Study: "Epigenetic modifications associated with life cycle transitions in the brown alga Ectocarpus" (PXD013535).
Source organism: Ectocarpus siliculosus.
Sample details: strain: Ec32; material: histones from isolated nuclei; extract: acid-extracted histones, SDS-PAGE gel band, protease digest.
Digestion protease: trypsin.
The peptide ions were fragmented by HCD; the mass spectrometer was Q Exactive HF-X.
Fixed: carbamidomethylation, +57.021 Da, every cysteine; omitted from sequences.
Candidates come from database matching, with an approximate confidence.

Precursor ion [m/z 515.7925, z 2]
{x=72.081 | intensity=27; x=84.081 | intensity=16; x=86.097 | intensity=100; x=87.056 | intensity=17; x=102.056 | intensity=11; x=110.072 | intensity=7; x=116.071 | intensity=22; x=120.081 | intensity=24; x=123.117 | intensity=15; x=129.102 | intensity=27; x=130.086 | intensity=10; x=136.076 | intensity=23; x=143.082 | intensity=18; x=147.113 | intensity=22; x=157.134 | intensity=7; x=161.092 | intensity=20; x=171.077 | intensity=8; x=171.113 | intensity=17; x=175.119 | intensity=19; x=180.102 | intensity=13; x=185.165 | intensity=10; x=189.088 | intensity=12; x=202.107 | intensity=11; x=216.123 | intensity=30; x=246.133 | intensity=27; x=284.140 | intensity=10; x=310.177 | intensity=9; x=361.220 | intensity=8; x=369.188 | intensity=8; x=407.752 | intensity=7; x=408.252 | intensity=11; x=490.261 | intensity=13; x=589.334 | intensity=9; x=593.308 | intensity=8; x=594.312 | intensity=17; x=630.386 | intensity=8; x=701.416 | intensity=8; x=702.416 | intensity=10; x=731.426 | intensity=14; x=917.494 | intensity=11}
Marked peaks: 147.113 -> y1 +K, 630.386 -> y6, 731.426 -> y7 +T, 917.494 -> y9 +GE, 171.113 -> b2 +LG, 129.102 -> y1-H2O, 130.086 -> y1-NH3, 84.081 -> Imm-K-NH3, 86.097 -> Imm-L/I, 102.056 -> Imm-E
Best hit: LGETAGEILK, secure, 99%
Formula: C45H79N11O16 | Theoretical neutral mass: 1029.5706 Da | Precursor mass error: -0.2 ppm | Matched intensity: 36% | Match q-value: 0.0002 | Protein match: phosphoenolpyruvate carboxylase (PPC, D8LTN1) | Protein positions: 868-877 | Taxon: Ectocarpus siliculosus | Neutral mass: 1029.570 Da | Order taken from the database: A5-L9